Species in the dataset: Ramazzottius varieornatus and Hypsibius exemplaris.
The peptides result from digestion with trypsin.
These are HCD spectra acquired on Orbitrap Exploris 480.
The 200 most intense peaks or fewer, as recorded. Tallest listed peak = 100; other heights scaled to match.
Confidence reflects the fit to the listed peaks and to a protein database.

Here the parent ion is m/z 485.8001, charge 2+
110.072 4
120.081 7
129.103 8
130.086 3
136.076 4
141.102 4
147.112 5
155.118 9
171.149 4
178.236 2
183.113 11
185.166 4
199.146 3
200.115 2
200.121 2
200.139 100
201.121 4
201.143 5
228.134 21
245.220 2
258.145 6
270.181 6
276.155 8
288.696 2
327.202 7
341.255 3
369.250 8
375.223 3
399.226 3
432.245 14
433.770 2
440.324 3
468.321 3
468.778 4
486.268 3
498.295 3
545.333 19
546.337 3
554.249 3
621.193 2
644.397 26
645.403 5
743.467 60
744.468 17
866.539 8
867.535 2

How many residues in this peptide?
It has 9 residues.

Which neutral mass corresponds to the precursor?
M = (m/z − 1.00728) × 2 = 969.586 Da.

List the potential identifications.
NIVVLGVEK, probability 99%

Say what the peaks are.
129.103 -> y1-H2O, 130.086 -> y1-NH3, 147.112 -> y1, 200.139 -> a2, 201.143 -> a2 13C, 228.134 -> b2, 258.145 -> y2-H2O, 270.181 -> int(VLG), 276.155 -> y2, 327.202 -> b3, 369.250 -> int(VVLG), 375.223 -> y3, 399.226 -> int(LGVE), 432.245 -> y4, 545.333 -> y5, 546.337 -> y5 13C, 644.397 -> y6, 645.403 -> y6 13C, 743.467 -> y7, 744.468 -> y7 13C

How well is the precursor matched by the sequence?
-0.2 ppm, based on a calculated m/z of 485.8002.

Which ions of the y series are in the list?
y1, y2, y3, y4, y5, y6 and y7.